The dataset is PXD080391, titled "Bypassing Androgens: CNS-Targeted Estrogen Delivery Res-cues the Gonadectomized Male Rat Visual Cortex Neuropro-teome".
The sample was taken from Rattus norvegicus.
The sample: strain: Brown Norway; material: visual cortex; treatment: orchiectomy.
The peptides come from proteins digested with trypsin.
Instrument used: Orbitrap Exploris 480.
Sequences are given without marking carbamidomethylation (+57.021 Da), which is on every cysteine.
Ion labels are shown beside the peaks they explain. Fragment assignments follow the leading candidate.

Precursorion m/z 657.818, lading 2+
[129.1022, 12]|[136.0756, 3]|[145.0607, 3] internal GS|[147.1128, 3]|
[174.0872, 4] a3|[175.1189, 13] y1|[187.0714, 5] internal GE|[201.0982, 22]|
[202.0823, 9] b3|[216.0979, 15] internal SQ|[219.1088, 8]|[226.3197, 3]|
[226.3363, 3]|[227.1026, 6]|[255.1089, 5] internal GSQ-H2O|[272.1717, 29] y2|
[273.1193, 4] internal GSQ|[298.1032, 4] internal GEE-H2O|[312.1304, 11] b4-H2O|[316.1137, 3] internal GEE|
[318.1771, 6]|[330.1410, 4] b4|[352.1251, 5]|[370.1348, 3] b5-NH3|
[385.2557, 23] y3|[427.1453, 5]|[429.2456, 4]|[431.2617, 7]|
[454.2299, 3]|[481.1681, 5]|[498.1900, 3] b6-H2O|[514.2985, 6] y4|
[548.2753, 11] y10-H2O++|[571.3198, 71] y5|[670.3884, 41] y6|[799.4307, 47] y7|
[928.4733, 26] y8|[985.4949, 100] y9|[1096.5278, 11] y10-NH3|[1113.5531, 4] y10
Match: GGSQGEEVGELPR
Assignment confidence: 99%
Backbone bonds with an ion: 10 of 12 | Source protein: 2',3'-cyclic-nucleotide 3'-phosphodiesterase (Cnp, P13233) | Protein's organism: Rattus norvegicus | Precursor neutral mass: 1313.621 Da | Order not fixed by the main ion series: G1-S3